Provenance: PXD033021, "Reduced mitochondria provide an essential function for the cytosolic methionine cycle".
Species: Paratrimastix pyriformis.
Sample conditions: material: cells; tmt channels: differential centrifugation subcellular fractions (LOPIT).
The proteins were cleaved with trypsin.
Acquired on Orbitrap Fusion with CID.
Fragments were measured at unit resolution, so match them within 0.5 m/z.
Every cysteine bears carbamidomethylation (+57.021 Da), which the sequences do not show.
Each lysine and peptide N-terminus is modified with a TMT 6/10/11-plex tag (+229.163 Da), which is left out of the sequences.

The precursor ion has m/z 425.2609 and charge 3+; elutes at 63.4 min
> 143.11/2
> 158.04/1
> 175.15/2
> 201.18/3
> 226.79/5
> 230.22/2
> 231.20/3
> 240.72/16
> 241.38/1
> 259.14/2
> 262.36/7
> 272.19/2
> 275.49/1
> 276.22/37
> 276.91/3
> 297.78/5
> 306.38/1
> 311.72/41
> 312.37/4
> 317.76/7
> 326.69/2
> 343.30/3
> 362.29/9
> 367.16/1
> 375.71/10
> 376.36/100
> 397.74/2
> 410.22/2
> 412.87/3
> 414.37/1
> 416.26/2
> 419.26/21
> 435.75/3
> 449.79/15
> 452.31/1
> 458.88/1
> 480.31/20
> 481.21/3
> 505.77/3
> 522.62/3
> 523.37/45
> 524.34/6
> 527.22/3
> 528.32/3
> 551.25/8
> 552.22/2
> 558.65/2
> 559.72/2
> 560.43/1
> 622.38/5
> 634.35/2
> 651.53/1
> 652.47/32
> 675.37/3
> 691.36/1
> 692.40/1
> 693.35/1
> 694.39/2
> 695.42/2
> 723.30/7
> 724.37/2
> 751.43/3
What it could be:
  LHAAEFK | 0.99
PTMs: only the fixed ones
Chemical formula: C54[13C]8H98N12[15N]2O14
Explained intensity: 78%
Bond coverage: 6 of 6
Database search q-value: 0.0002
Neutral mass: 1272.761 Da
Ions assigned: 376.36 (y1 or b5 2+) | 523.37 (y2) | 311.72 (b4 2+) | 276.22 (b3 2+) | 652.47 (y3) | 419.26 (p-H2O 3+) | 480.31 (b2) | 240.72 (b2 2+) | 449.79 (b6 2+) | 362.29 (y4 2+) | 551.25 (b3) | 723.30 (y4) | 524.34 (y2 isotope) | 622.38 (b4) | 481.21 (b2 isotope) | 343.30 (b1) | 751.43 (b5) | 634.35 (y3-H2O) | 397.74 (y5 2+) | 552.22 (b3 isotope) | 724.37 (y4 isotope)